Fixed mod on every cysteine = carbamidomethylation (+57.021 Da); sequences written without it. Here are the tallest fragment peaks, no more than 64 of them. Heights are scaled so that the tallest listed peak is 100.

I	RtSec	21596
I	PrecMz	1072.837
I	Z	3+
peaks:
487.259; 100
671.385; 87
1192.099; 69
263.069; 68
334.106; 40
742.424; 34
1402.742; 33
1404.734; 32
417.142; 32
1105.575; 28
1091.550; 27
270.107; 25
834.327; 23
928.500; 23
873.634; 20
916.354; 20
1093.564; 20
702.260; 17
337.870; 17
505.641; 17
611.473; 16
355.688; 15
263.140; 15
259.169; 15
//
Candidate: M[Oxidation]DATANDVPSSYDVQGFPTIYWAPANNKK (0.90)
Modifications: oxidation on M1 | Explained intensity: 58% | Cleavages seen: 8 of 28 | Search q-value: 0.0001 | Neutral mass: 3215.489 Da | Order not fixed by the main ion series: M1-D2, T4-V8, P9-F17, P18-I20, P24-K29
Peak identities: [(671.385, "y(6)"), (742.424, "y(7)"), (928.500, "y(8)"), (1091.550, "y(9)"), (1402.742, "y(12)"), (1192.099, "y(21) 2+"), (263.069, "b(2)"), (334.106, "b(3)"), (834.327, "b(8)"), (270.107, "b(3)-CH4SO"), (417.142, "b(4)-H2O")]

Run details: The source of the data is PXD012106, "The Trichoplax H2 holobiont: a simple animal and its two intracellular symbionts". The sample was prepared from Trichoplax sp. H2. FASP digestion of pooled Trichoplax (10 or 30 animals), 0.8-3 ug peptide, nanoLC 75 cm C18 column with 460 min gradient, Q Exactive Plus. Experimental condition: material: whole animals. The peptides come from proteins digested with trypsin. The spectra were recorded with HCD fragmentation.